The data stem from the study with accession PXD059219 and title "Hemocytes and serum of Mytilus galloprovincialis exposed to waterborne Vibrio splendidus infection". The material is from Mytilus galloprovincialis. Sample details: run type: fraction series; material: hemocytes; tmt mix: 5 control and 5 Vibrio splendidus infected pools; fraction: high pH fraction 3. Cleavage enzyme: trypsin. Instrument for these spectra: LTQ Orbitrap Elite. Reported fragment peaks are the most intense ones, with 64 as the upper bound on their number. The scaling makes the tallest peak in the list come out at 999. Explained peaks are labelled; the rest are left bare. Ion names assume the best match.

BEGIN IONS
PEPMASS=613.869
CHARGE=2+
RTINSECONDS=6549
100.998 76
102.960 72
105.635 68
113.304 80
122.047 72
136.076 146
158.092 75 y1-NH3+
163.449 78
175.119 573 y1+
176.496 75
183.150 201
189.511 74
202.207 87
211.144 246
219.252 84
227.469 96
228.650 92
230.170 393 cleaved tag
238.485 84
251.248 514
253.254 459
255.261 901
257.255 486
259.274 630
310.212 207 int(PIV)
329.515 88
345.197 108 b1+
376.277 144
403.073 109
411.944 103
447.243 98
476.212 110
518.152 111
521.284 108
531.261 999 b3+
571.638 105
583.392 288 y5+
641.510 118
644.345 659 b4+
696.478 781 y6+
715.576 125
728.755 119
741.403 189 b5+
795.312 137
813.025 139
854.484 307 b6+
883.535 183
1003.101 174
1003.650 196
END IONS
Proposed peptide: [TMT6plex]-DADIPIVVR
Confidence: high
PTMs: a TMT 6/10/11-plex tag on the N-terminus
Calculated mass: 1225.7233 Da
Backbone bonds with an ion: 6 of 8
Protein: Aldehyde dehydrogenase (NAD+) (MGAL_10B059249, A0A8B6EPI5)
Protein positions: 140-148
Protein's organism: Mytilus galloprovincialis
Stretches of unproven order: A2-D3